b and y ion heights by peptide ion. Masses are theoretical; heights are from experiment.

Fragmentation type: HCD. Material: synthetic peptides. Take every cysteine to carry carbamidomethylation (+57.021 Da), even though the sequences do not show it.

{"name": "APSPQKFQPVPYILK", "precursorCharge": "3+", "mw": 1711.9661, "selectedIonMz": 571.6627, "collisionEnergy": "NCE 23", "peaks": [[147.113, 0.06, "y1"], [169.097, 0.37, "b2"], [256.129, 0.29, "b3"], [260.197, 0.04, "y2"], [317.202, 0.06, "y5(2+)"], [378.706, 0.01, "b7(2+)"], [415.263, 0.24, "y7(2+)"], [442.735, 0.37, "b8(2+)"], [479.292, 0.01, "y8(2+)"], [481.241, 0.11, "b5"], [491.261, 0.11, "b9(2+)"], [540.795, 0.40, "b10(2+)"], [609.336, 0.04, "b6"], [616.874, 0.04, "y10(2+)"], [633.397, 0.76, "y5"], [670.854, 0.01, "b12(2+)"], [680.903, 0.07, "y11(2+)"], [727.396, 0.07, "b13(2+)"], [729.429, 0.79, "y12(2+)"], [732.465, 0.03, "y6"], [756.404, 0.04, "b7"], [772.945, 1.00, "y13(2+)"], [783.938, 0.01, "b14(2+)"], [821.472, 0.10, "y14(2+)"], [829.518, 0.69, "y7"], [884.462, 0.11, "b8"], [1104.645, 0.01, "y9"]]}

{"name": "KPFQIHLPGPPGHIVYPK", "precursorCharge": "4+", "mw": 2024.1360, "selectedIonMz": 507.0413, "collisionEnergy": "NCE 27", "peaks": [[147.113, 0.04, "y1"], [226.155, 0.05, "b2"], [244.166, 0.18, "y2"], [251.145, 0.02, "b4(2+)"], [376.216, 0.50, "b6(2+)"], [378.724, 0.04, "y6(2+)"], [387.885, 0.33, "y11(3+)"], [407.229, 0.07, "y3"], [425.580, 0.03, "y12(3+)"], [432.758, 0.29, "b7(2+)"], [469.595, 0.08, "b13(3+)"], [471.266, 0.01, "y13(3+)"], [501.282, 0.01, "b4"], [504.287, 0.35, "y9(2+)"], [506.297, 0.13, "y4"], [507.289, 0.83, "b14(3+)"], [509.795, 0.05, "b9(2+)"], [532.798, 0.14, "y10(2+)"], [540.312, 0.06, "b15(3+)"], [581.324, 1.00, "y11(2+)"], [594.667, 0.03, "b16(3+)"], [600.670, 0.05, "y16(3+)"], [614.366, 0.10, "b5"], [619.381, 0.08, "y5"], [633.021, 0.29, "y17(3+)"], [635.359, 0.08, "b12(2+)"], [637.866, 0.06, "y12(2+)"], [703.888, 0.06, "b13(2+)"], [751.425, 0.21, "b6"], [756.440, 0.02, "y6"], [809.964, 0.01, "b15(2+)"], [813.462, 0.03, "y7"], [864.509, 0.12, "b7"], [910.515, 0.10, "y8"], [1007.567, 0.03, "y9"], [1064.589, 0.04, "y10"], [1161.641, 0.03, "y11"]]}

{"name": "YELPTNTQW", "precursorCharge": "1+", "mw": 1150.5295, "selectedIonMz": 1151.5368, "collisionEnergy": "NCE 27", "peaks": [[293.113, 0.09, "b2"], [333.156, 0.05, "y2"], [406.197, 0.07, "b3"], [434.203, 0.02, "y3"], [503.250, 0.02, "b4"], [548.246, 0.03, "y4"], [604.298, 0.03, "b5"], [649.294, 0.02, "y5"], [718.341, 0.07, "b6"], [746.347, 1.00, "y6"], [819.388, 0.12, "b7"], [859.431, 0.28, "y7"], [947.447, 0.09, "b8"]]}

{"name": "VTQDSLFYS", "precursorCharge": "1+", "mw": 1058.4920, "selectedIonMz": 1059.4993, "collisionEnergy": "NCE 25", "peaks": [[201.123, 0.11, "b2"], [269.113, 0.10, "y2"], [329.182, 0.12, "b3"], [416.182, 0.06, "y3"], [444.209, 0.64, "b4"], [529.266, 0.04, "y4"], [531.241, 0.51, "b5"], [644.325, 1.00, "b6"], [731.325, 0.02, "y6"], [791.393, 0.99, "b7"], [859.383, 0.10, "y7"], [954.457, 0.46, "b8"], [960.431, 0.02, "y8"]]}

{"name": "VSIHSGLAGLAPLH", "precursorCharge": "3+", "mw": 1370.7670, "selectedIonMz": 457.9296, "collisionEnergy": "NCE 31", "peaks": [[156.077, 1.00, "y1"], [183.610, 0.06, "y3(2+)"], [187.108, 0.03, "b2"], [219.129, 0.06, "y4(2+)"], [269.161, 0.15, "y2"], [275.671, 0.05, "y5(2+)"], [291.156, 0.01, "b6(2+)"], [339.700, 0.01, "y7(2+)"], [366.214, 0.97, "y3"], [411.727, 0.02, "b9(2+)"], [437.251, 0.83, "y4"], [524.283, 0.04, "b5"], [536.799, 0.08, "y11(2+)"], [550.335, 0.09, "y5"], [581.304, 0.17, "b6"], [593.341, 0.01, "y12(2+)"], [607.356, 0.29, "y6"], [636.857, 0.05, "y13(2+)"], [678.393, 0.09, "y7"], [694.388, 0.24, "b7"], [765.425, 0.07, "b8"], [822.447, 0.32, "b9"], [848.499, 0.02, "y9"], [935.531, 0.06, "y10"]]}

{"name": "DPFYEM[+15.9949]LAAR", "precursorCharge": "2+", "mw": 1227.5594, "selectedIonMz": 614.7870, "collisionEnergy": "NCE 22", "peaks": [[175.119, 0.11, "y1"], [213.087, 0.32, "b2"], [246.156, 0.23, "y2"], [317.193, 0.18, "y3"], [353.681, 0.02, "y6(2+)"], [360.155, 0.71, "b3"], [430.277, 0.12, "y4"], [435.213, 0.06, "y7(2+)"], [508.747, 0.65, "y8(2+)"], [523.219, 0.28, "b4"], [557.273, 0.60, "y9(2+)"], [577.313, 0.26, "y5"], [652.261, 0.13, "b5"], [706.355, 0.96, "y6"], [799.297, 0.07, "b6"], [869.419, 1.00, "y7"], [912.381, 0.09, "b7"], [983.418, 0.12, "b8"], [1016.487, 0.39, "y8"], [1054.455, 0.05, "b9"]]}

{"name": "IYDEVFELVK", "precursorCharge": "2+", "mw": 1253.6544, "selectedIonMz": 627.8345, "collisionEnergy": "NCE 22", "peaks": [[147.113, 0.15, "y1"], [246.181, 0.07, "y2"], [277.155, 0.91, "b2"], [359.265, 0.06, "y3"], [392.182, 0.20, "b3"], [488.308, 0.08, "y4"], [521.224, 0.11, "b4"], [571.292, 0.10, "y9(2+)"], [620.293, 0.08, "b5"], [635.376, 0.28, "y5"], [734.445, 0.15, "y6"], [767.361, 0.01, "b6"], [863.487, 0.14, "y7"], [896.404, 0.02, "b7"], [978.514, 1.00, "y8"], [1009.488, 0.02, "b8"], [1108.556, 0.03, "b9"], [1141.578, 0.26, "y9"]]}